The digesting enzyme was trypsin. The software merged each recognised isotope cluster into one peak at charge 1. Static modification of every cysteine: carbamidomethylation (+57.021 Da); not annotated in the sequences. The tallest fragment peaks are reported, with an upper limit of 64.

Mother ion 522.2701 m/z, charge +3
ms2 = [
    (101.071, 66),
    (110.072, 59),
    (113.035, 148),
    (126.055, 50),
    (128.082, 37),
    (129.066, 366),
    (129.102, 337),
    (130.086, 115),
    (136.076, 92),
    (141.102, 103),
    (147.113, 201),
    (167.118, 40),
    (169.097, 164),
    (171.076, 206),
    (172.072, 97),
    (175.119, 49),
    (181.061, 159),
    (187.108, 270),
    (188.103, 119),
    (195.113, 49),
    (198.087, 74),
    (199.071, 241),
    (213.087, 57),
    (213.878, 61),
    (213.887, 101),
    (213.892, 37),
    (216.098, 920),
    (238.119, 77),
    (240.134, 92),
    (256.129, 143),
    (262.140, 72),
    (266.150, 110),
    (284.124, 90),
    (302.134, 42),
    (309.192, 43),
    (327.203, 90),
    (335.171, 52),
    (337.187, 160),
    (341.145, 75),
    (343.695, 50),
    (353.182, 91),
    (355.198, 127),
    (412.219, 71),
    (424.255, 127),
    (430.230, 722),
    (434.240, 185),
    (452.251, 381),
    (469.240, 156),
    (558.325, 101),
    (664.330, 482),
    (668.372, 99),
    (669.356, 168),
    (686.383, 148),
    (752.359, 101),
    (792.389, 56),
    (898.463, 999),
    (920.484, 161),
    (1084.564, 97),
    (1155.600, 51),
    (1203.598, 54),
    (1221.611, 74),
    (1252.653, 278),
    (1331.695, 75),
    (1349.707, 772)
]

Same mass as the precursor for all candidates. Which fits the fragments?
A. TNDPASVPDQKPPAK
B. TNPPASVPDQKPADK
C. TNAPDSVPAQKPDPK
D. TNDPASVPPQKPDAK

B; TNPPASVPDQKPADK. b and y ions matched in the spectrum: 3 for A, 12 for B, 3 for C and 7 for D.

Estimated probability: 99%
Explained peaks: 101.071 -> Imm-Q | 129.102 -> y1-H2O | 130.086 -> y1-NH3 | 141.102 -> PA-CO internal | 147.113 -> y1 | 167.118 -> PP-CO internal | 169.097 -> PA internal | 187.108 -> SV internal | 188.103 -> a2 | 195.113 -> PP internal | 198.087 -> b2-H2O | 199.071 -> b2-NH3 | 213.087 -> PD internal | 216.098 -> b2 | 238.119 -> PAS-H2O internal | 256.129 -> PAS internal | 262.140 -> y2 | 266.150 -> PPA internal | 284.124 -> PAD internal | 341.145 -> PDQ internal | 343.695 -> y6++ | 353.182 -> PPAS internal | 355.198 -> PASV internal | 412.219 -> y4-H2O | 430.230 -> y4 | 452.251 -> PPASV internal | 469.240 -> PDQK internal | 558.325 -> y5 | 668.372 -> y6-H2O | 669.356 -> y6-NH3 | 686.383 -> y6 | 898.463 -> y8 | 1084.564 -> y10 | 1155.600 -> y11 | 1252.653 -> y12 | 1331.695 -> y13-H2O | 1349.707 -> y13